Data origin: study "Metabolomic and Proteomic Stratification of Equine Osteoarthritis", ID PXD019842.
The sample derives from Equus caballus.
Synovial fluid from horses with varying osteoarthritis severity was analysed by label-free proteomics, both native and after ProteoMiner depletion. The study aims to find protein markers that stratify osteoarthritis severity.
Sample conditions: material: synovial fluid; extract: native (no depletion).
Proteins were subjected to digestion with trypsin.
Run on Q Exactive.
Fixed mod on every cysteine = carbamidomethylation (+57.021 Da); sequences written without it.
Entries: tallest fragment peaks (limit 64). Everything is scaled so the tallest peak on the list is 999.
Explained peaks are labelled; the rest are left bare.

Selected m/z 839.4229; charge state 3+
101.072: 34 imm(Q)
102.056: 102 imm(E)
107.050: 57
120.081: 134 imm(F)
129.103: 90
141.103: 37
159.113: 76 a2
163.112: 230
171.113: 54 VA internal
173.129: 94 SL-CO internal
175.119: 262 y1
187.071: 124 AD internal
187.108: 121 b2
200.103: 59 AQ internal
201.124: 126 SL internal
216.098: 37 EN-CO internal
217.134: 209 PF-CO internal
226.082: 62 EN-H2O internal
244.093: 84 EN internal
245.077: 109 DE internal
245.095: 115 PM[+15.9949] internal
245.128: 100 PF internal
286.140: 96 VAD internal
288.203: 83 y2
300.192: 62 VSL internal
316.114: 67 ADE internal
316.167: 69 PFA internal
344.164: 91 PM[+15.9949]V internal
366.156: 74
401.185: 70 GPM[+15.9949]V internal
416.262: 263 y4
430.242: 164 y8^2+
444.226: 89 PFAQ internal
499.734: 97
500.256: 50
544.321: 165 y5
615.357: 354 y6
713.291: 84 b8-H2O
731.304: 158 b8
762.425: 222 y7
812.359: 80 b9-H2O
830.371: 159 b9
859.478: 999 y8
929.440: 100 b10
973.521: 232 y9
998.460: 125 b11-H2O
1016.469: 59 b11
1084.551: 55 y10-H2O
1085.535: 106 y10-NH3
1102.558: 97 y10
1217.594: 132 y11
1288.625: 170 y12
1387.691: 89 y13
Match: VSN[+0.9840]GAGPM[+15.9949]VVSLVADENPFAQGALR
Confidence: fair
Lower-ranked matches: VSN[+0.9840]GAGP[+15.9949]MVVSLVADENPFAQGALR [speculative]
The site of the modification is ambiguous.
Source protein: Gelsolin (GSN, Q28372)
Species: Equus caballus
Precursor neutral mass: 2515.247 Da